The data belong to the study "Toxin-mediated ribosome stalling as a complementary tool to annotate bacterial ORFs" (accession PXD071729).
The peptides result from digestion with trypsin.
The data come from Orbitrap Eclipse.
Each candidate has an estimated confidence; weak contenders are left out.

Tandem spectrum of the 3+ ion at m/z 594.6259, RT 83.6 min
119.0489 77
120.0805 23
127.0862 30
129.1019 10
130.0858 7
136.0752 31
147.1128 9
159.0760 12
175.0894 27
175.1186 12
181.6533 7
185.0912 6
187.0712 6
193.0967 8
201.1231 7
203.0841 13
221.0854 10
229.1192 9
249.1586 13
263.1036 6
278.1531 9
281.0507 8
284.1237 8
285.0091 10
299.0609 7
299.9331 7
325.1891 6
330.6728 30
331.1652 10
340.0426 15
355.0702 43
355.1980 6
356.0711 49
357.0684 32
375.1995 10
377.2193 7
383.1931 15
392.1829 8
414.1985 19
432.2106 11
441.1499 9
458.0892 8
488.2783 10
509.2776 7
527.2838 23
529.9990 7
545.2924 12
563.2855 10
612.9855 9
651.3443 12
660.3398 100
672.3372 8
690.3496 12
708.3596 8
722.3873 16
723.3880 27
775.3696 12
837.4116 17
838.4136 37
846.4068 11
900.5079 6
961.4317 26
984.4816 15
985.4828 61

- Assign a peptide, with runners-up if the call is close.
  TTQTIYIDADPGEVMK
How sure: confident
Lower-ranked matches: none

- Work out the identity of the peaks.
  147.1128 [y1]; 278.1531 [y2]; 377.2193 [y3]; 563.2855 [y5]; 660.3398 [y6]; 330.6728 [y6^2+]; 775.3696 [y7]; 846.4068 [y8]; 961.4317 [y9]; 331.1652 [b3]; 432.2106 [b4]; 545.2924 [b5]; 708.3596 [b6]; 129.1019 [y1-18]; 130.0858 [y1-17]; 185.0912 [b2-18]; 414.1985 [b4-18]; 527.2838 [b5-18]; 690.3496 [b6-18]; 284.1237 [internal-ADP]; 383.1931 [internal-PGEV]; 392.1829 [internal-YID]; 136.0752 [immonium Y]
Probably mixed in: AMFDAYLAER (2+), giving 175.1186 [y1]; 203.0841 [b2]; 375.1995 [y3]; 651.3443 [y5]; 722.3873 [y6]; 837.4116 [y7]; 984.4816 [y8]